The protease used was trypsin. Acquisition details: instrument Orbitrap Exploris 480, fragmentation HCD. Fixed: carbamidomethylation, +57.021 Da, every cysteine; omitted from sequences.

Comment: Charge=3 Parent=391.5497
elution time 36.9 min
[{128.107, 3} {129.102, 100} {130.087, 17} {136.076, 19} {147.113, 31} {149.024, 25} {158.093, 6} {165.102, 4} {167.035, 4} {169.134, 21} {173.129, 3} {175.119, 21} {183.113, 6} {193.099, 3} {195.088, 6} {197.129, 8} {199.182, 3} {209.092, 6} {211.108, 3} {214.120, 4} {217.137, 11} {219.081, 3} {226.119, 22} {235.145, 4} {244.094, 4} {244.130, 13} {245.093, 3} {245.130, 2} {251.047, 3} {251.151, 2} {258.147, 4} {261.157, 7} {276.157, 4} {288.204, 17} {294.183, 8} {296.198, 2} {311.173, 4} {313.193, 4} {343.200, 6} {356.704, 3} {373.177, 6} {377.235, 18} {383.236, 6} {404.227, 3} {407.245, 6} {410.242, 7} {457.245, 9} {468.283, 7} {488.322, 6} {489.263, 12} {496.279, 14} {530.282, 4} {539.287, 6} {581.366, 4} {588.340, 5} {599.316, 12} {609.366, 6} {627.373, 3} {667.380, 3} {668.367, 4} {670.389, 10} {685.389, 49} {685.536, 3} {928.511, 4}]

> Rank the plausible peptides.
- IMDKPVVNEK, firm, 99%

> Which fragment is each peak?
- 129.102: y1-H2O
- 685.389: y6
- 147.113: y1
- 130.087: y1-NH3
- 489.263: y4
- 217.137: a2
- 410.242: int. PVVN
- 343.200: y6++
- 407.245: y7++
- 373.177: y3-NH3
- 539.287: int. PVVNE
- 588.340: y5
- 928.511: y8
- 276.157: y2
- 258.147: y2-H2O
- 530.282: y9++
- 668.367: y6-NH3
- 667.380: y6-H2O
- 245.130: b2
- 296.198: int. PVV